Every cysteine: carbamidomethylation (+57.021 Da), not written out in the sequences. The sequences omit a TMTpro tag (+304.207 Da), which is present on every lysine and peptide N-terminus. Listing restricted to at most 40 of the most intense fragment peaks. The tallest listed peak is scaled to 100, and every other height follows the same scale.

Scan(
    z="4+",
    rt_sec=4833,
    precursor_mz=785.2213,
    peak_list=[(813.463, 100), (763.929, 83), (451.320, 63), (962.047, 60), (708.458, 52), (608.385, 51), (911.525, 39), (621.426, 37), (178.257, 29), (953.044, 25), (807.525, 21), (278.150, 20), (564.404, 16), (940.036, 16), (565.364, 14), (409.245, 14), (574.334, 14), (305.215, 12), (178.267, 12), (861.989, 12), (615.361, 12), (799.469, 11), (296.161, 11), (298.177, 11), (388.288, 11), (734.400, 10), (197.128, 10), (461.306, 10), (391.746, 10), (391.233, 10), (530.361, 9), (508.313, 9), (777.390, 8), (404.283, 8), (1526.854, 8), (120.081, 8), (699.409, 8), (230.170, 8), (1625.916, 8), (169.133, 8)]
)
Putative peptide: VTETARVPAPAEVPVTPPTLVSGLK
Match confidence: 99%
Modified residues: only the fixed ones
Formula: C130[13C]14H243N31[15N]4O41
Monoisotopic mass: 3136.8357 Da
Matched intensity: 80%
Bonds covered: 13 of 24
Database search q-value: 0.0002
Species: Mus musculus
Interpreted peaks:
- y1+, 451.320
- y2+, 564.404
- y3+, 621.426
- y4+, 708.458
- y5+, 807.525
- y9++, 608.385
- b1+, 404.283
- b9++, 615.361
- b11++, 699.409
- b12+, 1526.854
- b12++, 763.929
- b13+, 1625.916
- b13++, 813.463
- b14++, 861.989
- b15++, 911.525
- b16++, 962.047
- b16-H2O++, 953.044
- VP-CO internal, 169.133
- VP internal, 197.128
- TPP-H2O internal, 278.150
- TPP internal, 296.161
- PVT internal, 298.177
- PPTL internal, 409.245
- PPTLV internal, 508.313
- cleaved tag, 305.215

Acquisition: Taxon: Mus musculus. Sample details: material: heart. Proteins were cut into peptides with trypsin. Precursors were fragmented using HCD; instrument: Orbitrap Fusion Lumos.